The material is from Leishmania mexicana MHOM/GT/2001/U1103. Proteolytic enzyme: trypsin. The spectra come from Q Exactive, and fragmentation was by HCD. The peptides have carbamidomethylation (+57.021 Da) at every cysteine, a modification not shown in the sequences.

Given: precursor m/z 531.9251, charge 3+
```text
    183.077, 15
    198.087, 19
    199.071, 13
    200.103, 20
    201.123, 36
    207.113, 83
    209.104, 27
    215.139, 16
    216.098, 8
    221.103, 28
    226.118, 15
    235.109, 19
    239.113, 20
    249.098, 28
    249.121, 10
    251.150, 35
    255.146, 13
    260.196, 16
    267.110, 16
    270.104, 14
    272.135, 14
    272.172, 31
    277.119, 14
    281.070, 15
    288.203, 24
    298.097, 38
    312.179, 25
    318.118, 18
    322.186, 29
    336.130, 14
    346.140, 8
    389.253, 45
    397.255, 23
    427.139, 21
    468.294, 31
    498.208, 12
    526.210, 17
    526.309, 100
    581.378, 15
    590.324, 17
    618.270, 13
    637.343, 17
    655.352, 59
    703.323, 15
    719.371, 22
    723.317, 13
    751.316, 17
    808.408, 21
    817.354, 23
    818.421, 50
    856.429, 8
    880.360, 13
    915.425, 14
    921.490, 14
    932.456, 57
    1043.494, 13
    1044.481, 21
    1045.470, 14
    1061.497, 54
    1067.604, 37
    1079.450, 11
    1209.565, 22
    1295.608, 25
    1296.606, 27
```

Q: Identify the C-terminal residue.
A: Arginine, written R.

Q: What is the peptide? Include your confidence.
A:
- VAQSFENYEHTLR (confidence 99%)

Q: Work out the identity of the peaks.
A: 255.146 [y4-NH3 2+] | 288.203 [y2] | 389.253 [y3] | 526.309 [y4] | 637.343 [y5-H2O] | 655.352 [y5] | 703.323 [y11-H2O 2+] | 818.421 [y6] | 915.425 [y7-NH3] | 932.456 [y7] | 1043.494 [y8-H2O] | 1044.481 [y8-NH3] | 1061.497 [y8] | 1295.608 [y10] | 1296.606 [y10 iso1]

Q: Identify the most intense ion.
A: The identity of the m/z 526.309 peak is y4: the last 4 residues (HTLR), charge 1+.

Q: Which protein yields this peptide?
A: PX domain-containing protein (LMXM_14_0220, E9APL5), residues 282 to 294.

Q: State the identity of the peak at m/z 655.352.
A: What appears at m/z 655.352 is y5, namely the last 5 residues (EHTLR), charge 1+.